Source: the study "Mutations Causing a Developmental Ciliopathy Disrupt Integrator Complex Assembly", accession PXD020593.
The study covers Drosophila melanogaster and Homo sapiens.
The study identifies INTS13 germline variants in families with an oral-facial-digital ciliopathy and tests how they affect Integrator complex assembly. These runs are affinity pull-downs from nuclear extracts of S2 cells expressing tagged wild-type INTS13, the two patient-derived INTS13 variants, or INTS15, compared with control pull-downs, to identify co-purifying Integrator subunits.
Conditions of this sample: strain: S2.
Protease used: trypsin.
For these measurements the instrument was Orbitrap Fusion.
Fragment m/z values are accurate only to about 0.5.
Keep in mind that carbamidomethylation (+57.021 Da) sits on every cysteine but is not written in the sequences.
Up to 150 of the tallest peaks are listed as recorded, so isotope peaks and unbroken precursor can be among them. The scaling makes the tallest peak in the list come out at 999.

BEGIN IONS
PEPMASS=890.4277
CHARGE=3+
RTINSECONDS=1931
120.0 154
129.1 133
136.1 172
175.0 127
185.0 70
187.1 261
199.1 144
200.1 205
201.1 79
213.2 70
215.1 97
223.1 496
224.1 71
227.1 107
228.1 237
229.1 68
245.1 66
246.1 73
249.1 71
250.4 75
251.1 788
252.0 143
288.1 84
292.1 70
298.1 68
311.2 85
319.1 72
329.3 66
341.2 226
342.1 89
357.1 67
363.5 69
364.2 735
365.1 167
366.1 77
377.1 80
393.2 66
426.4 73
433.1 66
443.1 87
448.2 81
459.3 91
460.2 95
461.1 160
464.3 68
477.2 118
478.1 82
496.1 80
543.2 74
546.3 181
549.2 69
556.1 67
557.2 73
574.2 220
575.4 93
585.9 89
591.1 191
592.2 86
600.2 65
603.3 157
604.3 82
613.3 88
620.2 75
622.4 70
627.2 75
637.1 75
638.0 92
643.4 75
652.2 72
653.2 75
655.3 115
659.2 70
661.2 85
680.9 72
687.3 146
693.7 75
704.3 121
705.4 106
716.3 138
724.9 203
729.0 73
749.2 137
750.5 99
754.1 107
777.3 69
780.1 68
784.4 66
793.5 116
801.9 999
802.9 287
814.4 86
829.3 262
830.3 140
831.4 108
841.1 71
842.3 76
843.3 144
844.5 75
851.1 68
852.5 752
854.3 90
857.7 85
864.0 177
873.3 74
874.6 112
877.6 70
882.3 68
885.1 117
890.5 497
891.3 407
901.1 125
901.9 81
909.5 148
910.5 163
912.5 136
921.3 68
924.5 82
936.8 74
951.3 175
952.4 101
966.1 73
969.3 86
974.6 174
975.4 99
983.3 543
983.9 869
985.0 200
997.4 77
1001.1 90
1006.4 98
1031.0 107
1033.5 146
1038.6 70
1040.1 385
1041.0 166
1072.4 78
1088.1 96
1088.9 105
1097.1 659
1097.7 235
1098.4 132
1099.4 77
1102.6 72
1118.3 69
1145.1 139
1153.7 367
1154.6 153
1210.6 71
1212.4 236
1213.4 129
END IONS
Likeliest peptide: SYLLNIFDTPGHVNFSDEATAAMR [0.99]
Chemical formula: C118H177N31O38S
Theoretical neutral mass: 2668.2592 Da
Share of listed intensity explained: 41%
Backbone bonds with an ion: 17 of 23
Neutral mass: 2668.261 Da
Stretches of unproven order: S1-Y2, F7-D8, P10-G11, H12-V13, S16-D17, A22-M23
Explained peaks: 120.0 immonium F; 136.1 immonium Y; 175.0 y1+; 223.1 a2+; 251.1 b2+; 364.2 b3+; 365.1 b3+ 13C; 377.1 y3+; 448.2 y4+; 459.3 b4-H2O+; 477.2 b4+; 549.2 y5+; 591.1 b5+; 592.2 b5+ 13C; 603.3 y6-NH3+; 604.3 y6-NH3+ 13C; 620.2 y6+; 687.3 b6-NH3+; 704.3 b6+; 724.9 y13++; 749.2 y7+; 801.9 y15++; 852.5 y16++; 951.3 y9+; 952.4 y9+ 13C; 983.9 y18++; 1040.1 y19++; 1097.1 y20++; 1098.4 y10+; 1099.4 y10+ 13C; 1153.7 y21++; 1212.4 y11+; 1213.4 y11+ 13C